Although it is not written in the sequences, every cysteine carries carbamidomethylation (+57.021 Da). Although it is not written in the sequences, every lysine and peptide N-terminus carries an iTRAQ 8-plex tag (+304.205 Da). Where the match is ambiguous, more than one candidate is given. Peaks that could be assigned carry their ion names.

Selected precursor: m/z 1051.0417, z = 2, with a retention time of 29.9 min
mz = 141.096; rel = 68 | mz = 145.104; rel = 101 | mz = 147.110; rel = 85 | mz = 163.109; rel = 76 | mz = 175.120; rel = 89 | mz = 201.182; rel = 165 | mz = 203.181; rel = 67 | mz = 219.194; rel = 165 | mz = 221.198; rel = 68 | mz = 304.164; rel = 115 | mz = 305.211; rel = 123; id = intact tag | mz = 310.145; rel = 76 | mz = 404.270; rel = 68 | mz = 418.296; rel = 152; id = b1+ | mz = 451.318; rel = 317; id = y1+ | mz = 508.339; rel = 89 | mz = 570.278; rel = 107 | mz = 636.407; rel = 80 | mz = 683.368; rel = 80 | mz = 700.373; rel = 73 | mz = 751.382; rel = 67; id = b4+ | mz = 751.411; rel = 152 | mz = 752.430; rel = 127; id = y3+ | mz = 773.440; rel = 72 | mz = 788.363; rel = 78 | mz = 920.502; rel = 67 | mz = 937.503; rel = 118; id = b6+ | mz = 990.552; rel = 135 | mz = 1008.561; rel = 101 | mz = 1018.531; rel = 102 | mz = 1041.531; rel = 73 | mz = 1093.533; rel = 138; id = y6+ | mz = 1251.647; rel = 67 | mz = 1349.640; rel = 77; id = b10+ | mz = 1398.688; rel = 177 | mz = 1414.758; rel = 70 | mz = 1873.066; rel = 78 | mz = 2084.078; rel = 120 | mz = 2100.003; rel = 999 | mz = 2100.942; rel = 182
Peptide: IMSDVSAPEDWDK, 0.99
PTMs: only the fixed ones | Formula: C78[13C]14H145N21[15N]2O30S | Calculated monoisotopic mass: 2100.0659 Da | Share of listed intensity explained: 22% | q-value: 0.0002 | Source protein: Uncharacterized protein (Ahy_B06g081017, A0A444YJY3)

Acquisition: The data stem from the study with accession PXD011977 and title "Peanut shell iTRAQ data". The sample was taken from Arachis hypogaea. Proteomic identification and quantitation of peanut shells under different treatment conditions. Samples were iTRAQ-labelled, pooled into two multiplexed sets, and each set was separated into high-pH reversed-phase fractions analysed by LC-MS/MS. Conditions of this sample: run type: fraction series; material: shell; extract: high-pH reversed-phase peptide fraction; itraq channels: mixed treatment conditions. Peptides were generated by digestion with trypsin. What were the spectra measured on? TripleTOF 5600.